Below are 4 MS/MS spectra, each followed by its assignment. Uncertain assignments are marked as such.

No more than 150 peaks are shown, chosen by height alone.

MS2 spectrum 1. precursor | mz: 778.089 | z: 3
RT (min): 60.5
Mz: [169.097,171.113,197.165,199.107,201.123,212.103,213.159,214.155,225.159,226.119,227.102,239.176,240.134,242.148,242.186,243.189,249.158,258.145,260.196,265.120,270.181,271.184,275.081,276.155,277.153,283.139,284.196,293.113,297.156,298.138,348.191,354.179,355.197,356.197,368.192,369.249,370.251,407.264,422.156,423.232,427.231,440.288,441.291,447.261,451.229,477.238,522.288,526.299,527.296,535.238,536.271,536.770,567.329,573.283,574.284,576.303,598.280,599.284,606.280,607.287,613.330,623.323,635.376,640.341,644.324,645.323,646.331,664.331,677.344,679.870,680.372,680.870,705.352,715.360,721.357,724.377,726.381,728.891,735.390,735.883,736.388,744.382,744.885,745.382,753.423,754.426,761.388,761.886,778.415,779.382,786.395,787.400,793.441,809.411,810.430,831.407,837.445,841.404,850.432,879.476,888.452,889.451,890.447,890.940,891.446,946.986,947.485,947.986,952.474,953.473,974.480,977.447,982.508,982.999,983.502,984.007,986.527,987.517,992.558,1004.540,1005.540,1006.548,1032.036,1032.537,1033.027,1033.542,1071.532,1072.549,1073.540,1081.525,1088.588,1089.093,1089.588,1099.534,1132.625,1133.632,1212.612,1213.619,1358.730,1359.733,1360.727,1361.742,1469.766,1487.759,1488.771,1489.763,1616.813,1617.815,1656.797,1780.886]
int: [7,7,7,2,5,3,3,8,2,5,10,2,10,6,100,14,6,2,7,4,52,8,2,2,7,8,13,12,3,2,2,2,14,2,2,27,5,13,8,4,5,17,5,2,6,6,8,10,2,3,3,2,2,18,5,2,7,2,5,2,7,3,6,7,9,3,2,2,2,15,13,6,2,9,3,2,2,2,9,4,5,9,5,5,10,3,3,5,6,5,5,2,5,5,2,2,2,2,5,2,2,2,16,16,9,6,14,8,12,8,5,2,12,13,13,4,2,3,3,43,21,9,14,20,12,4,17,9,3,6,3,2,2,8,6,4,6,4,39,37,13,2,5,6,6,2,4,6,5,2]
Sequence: (+57.02)-VLVALYEEPEKPNSALDFLK
Est. probability: 85%
Not ruled out: anything else (confidence 15%)
Molecular formula: C108H170N24O33
Cleavages seen: 15 of 19
Observed mass: 2331.245 Da
Residues whose order the peaks leave open: P9-E10, P12-N13, S14-A15, L19-K20
Identified fragments:
171.11 → internal VA
199.11 → internal EP-CO
212.10 → internal PN
213.16 → internal LV
227.10 → internal EP
240.13 → internal EK-H2O
242.19 → a2
243.19 → a2 isotope
249.16 → internal LY-CO
258.15 → internal EK
260.20 → y2
265.12 → internal YE-CO
270.18 → b2
271.18 → b2 isotope
277.15 → internal LY
284.20 → internal LVA
293.11 → internal YE
348.19 → internal ALY
355.20 → internal PEK
356.20 → internal PEK isotope
369.25 → b3
370.25 → b3 isotope
407.26 → y3
422.16 → internal YEE
427.23 → internal KPNS
440.29 → b4
441.29 → b4 isotope
447.26 → internal VALY
522.29 → y4
535.24 → internal LYEE
598.28 → internal PNSALD
599.28 → internal PNSALD isotope
635.38 → y5
679.87 → y12++
680.37 → y12++ isotope
680.87 → y12++ 2nd isotope
735.39 → y13-H2O++
744.38 → y13++
744.89 → y13++ isotope
745.38 → y13++ 2nd isotope
761.89 → b13-NH3++
793.44 → y7
890.45 → y15++
946.99 → y16++
947.49 → y16++ isotope
947.99 → y16++ 2nd isotope
982.51 → y17++
986.53 → y9-H2O
987.52 → y9-NH3
1004.54 → y9
1005.54 → y9 isotope
1006.55 → y9 2nd isotope
1032.04 → y18++
1032.54 → y18++ isotope
1088.59 → y19++
1089.09 → y19++ isotope
1089.59 → y19++ 2nd isotope
1132.63 → y10
1133.63 → y10 isotope
1358.73 → y12
1359.73 → y12 isotope
1360.73 → y12 2nd isotope
1361.74 → y12 3rd isotope
1469.77 → y13-H2O
1487.76 → y13
1488.77 → y13 isotope
1489.76 → y13 2nd isotope
1616.81 → y14
1617.82 → y14 isotope

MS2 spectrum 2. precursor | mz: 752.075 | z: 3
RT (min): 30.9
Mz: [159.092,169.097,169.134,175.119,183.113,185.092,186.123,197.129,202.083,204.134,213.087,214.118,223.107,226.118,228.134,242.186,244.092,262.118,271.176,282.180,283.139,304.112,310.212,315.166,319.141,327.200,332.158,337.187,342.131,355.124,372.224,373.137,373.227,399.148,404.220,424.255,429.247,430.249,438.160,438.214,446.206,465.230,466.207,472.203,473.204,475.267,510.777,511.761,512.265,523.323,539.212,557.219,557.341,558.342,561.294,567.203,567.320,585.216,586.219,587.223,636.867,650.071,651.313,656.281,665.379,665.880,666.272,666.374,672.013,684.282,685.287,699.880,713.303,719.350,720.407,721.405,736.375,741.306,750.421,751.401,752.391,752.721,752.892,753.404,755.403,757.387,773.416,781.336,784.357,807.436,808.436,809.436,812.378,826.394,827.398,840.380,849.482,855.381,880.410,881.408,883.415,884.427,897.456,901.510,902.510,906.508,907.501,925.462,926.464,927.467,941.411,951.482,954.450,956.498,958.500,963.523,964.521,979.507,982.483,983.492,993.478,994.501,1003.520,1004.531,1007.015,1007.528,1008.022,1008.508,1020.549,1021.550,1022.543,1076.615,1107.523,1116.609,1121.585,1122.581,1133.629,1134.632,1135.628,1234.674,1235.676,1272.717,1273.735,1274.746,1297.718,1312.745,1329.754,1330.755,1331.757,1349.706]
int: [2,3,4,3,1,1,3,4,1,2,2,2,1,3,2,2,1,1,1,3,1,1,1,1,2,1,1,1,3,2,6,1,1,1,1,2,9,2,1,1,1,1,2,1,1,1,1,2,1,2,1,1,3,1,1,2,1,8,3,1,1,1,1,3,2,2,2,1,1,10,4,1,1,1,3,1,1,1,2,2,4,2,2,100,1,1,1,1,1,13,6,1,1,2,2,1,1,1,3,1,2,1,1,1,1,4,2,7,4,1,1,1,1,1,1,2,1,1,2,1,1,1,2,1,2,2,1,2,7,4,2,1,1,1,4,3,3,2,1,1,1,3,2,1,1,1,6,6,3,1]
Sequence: LKPDEGGEVPVLNVSYKPQK(+57.02)
Est. probability: 75%
Not ruled out: anything else (confidence 25%)
Observed mass: 2253.203 Da
Identified fragments:
186.12 → y1-H2O
204.13 → y1
242.19 → b2
244.09 → internal EGG
310.21 → internal PVL
315.17 → y2-NH3
327.20 → internal VLN
342.13 → internal PDE
373.14 → internal EGGE
399.15 → internal PDEG
404.22 → y6++
424.26 → internal PVLN
429.25 → y3
430.25 → y3 isotope
510.78 → y8++
511.76 → b10++
512.27 → b10++ isotope
523.32 → internal PVLNV
557.34 → y4
558.34 → y4 isotope
561.29 → b11++
567.32 → y9++
585.22 → internal PDEGGE
586.22 → internal PDEGGE isotope
587.22 → internal PDEGGE 2nd isotope
665.38 → y11++
665.88 → y11++ isotope
720.41 → y5
721.41 → y5 isotope
807.44 → y6
808.44 → y6 isotope
809.44 → y6 2nd isotope
826.39 → b8
827.40 → b8 isotope
906.51 → y7
925.46 → b9
926.46 → b9 isotope
927.47 → b9 2nd isotope
958.50 → y17++
1003.52 → y8-NH3
1004.53 → y8-NH3 isotope
1007.02 → y18++
1020.55 → y8
1021.55 → y8 isotope
1116.61 → y9-NH3
1121.59 → b11
1122.58 → b11 isotope
1133.63 → y9
1134.63 → y9 isotope
1135.63 → y9 2nd isotope
1234.67 → b12
1235.68 → b12 isotope
1329.75 → y11
1330.76 → y11 isotope
1331.76 → y11 2nd isotope

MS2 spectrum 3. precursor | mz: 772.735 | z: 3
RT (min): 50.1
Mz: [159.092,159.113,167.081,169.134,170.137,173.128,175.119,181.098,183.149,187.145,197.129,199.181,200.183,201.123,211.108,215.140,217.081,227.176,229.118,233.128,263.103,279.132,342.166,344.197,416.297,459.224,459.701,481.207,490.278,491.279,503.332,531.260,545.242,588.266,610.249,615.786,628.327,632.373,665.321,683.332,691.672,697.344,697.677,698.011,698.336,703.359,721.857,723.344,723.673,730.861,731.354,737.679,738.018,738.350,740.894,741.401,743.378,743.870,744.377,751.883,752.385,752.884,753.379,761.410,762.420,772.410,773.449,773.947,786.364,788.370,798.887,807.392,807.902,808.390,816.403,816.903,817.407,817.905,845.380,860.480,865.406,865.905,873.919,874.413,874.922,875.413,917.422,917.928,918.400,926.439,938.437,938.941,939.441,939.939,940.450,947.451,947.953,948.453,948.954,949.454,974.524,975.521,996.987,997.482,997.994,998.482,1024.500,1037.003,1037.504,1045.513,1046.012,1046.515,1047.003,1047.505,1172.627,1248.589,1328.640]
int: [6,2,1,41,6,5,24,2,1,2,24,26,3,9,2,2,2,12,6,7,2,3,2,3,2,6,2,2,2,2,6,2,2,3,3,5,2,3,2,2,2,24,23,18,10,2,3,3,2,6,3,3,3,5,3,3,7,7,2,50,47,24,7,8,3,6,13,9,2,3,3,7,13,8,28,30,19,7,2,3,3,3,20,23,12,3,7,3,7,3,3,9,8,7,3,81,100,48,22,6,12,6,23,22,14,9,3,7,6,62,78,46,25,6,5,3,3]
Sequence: ILPVFDEPPNPTNVEESLKR plus a sodium ion in place of a proton (+21.982 Da), site not determined
Est. probability: 90%
Observed mass: 2315.183 Da
Identified fragments:
169.13 → internal PV-CO
170.14 → internal PV-CO isotope
173.13 → internal SL-CO
175.12 → y1
197.13 → internal PV
199.18 → a2
200.18 → a2 isotope
201.12 → internal SL
211.11 → internal VE-H2O
217.08 → internal ES
227.18 → b2
229.12 → internal VE
263.10 → internal FD
344.20 → internal PVF
416.30 → y3
459.22 → internal PVFD
503.33 → y4
610.25 → internal PVFDE(+21.98)
632.37 → y5
697.34 → y18+++
697.68 → y18+++ isotope
698.01 → y18+++ 2nd isotope
740.89 → y13++
741.40 → y13++ isotope
761.41 → y6
762.42 → y6 isotope
807.39 → y14-H2O++
816.40 → y14++
816.90 → y14++ isotope
817.41 → y14++ 2nd isotope
817.91 → y14++ 3rd isotope
860.48 → y7
865.41 → y15-NH3++
865.91 → y15-NH3++ isotope
873.92 → y15++
874.41 → y15++ isotope
874.92 → y15++ 2nd isotope
938.44 → y16-H2O++
938.94 → y16-NH3++
939.44 → y16-NH3++ isotope
939.94 → y16-NH3++ 2nd isotope
947.45 → y16++
947.95 → y16++ isotope
948.45 → y16++ 2nd isotope
948.95 → y16++ 3rd isotope
974.52 → y8
975.52 → y8 isotope
996.99 → y17++
997.48 → y17++ isotope
1037.00 → y18-NH3++
1037.50 → y18-NH3++ isotope
1045.51 → y18++
1046.01 → y18++ isotope
1046.52 → y18++ 2nd isotope
1172.63 → y10

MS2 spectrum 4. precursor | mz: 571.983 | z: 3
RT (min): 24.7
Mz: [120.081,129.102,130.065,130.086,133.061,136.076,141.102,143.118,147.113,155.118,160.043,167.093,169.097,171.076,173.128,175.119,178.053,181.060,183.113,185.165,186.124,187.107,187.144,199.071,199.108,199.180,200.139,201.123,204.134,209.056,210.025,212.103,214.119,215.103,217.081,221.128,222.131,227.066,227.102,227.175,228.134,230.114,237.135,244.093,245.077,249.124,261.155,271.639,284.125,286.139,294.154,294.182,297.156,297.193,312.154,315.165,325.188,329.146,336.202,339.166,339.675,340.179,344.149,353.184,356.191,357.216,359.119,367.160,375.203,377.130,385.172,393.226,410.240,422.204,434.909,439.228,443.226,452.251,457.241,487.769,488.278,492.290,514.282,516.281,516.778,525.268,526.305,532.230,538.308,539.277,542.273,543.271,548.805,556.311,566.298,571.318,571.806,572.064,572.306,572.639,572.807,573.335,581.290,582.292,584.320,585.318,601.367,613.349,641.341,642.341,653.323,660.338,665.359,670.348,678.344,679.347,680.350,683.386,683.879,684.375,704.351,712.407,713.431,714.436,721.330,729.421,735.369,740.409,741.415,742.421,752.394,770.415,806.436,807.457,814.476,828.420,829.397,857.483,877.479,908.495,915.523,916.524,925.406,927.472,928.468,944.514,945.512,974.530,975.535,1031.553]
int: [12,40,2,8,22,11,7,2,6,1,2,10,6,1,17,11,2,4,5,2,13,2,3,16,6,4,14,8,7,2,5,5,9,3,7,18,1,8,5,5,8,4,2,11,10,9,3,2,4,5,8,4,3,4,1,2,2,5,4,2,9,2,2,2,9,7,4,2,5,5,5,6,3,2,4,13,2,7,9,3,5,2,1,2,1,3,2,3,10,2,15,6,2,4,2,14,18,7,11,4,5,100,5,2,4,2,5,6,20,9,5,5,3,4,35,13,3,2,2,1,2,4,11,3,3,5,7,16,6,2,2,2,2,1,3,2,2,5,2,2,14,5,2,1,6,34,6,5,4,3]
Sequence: TFVH(+57.02)VVPAKPEGTFK
Est. probability: 90%
Molecular formula: C81H124N20O21
Cleavages seen: 12 of 14
Observed mass: 1712.927 Da
Residues whose order the peaks leave open: T1-F2, G12-T13
Identified fragments:
120.08 → imm(F)
129.10 → y1-H2O
130.09 → y1-NH3
147.11 → y1
221.13 → a2
222.13 → a2 isotope
249.12 → b2
271.64 → b4++
284.13 → internal PEG
294.18 → y2
297.19 → internal PAK
339.68 → y6++
340.18 → y6++ isotope
385.17 → internal PEGT
393.23 → internal VH(+57.02)V
452.25 → y4
487.77 → y9++
492.29 → internal VH(+57.02)VV
542.27 → b4
581.29 → y5
582.29 → y5 isotope
613.35 → a5
641.34 → b5
642.34 → b5 isotope
660.34 → y6-H2O
678.34 → y6
679.35 → y6 isotope
680.35 → y6 2nd isotope
683.88 → y12++
684.38 → y12++ isotope
740.41 → b6
741.42 → b6 isotope
742.42 → b6 2nd isotope
806.44 → y7
877.48 → y8
908.50 → b8
974.53 → y9
975.54 → y9 isotope

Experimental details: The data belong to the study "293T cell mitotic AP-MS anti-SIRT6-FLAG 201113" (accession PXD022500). The sample is from Homo sapiens. Sample details: strain: HEK293T; material: cells; treatment: paclitaxel (mitotic arrest); time: mitosis; medium: DMEM with 10% fetal bovine serum; extract: anti-FLAG immunoprecipitation, in-gel digest. The protease used was trypsin. Instrument used: Q Exactive HF. Fragmentation used: HCD.